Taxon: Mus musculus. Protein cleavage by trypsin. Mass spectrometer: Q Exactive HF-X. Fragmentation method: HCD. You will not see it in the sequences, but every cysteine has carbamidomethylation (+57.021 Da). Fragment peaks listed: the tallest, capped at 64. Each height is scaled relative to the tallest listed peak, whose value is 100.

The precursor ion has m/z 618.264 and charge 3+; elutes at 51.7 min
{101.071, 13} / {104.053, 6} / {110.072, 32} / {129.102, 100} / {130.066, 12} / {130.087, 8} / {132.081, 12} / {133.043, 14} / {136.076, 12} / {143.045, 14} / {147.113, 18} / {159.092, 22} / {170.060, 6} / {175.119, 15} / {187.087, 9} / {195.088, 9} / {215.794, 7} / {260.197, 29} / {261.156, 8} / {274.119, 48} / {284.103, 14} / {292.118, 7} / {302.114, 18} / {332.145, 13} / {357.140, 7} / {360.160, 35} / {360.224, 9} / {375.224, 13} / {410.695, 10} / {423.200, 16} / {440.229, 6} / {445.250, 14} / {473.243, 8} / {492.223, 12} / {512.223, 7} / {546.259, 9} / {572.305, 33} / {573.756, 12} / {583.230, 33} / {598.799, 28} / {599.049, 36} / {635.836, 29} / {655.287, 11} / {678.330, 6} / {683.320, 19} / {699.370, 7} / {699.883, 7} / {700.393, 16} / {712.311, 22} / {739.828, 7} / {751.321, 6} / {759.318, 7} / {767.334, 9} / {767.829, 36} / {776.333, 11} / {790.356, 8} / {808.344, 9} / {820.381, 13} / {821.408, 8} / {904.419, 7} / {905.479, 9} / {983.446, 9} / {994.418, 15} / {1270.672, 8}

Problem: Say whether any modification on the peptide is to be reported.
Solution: No reportable modification.

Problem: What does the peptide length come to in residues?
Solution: It contains 13 residues.

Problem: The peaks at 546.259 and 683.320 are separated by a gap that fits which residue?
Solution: The gap comes to 137.061. The residue that fits is histidine (H), residue mass 137.059.

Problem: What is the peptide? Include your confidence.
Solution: DWQNYYYHHQQDR
Confidence: near certain, 99%

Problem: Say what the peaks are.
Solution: 101.071 = imm(Q); 110.072 = imm(H); 136.076 = imm(Y); 159.092 = imm(W); 175.119 = y1; 274.119 = a2; 284.103 = b2-H2O; 302.114 = b2; 410.695 = y6^2; 492.223 = y7^2; 546.259 = y4; 573.756 = y8^2; 655.287 = y9^2; 683.320 = y5; 712.311 = y10^2; 767.334 = y11-H2O^2; 767.829 = y11-NH3^2; 776.333 = y11^2; 820.381 = y6; 983.446 = y7

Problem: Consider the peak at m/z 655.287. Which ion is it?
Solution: At m/z 655.287: y9^2, corresponding to the last 9 residues (YYYHHQQDR), charge 2+.

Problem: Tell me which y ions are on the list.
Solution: y1, y4, y5, y6, y7, y8, y9, y10 and y11.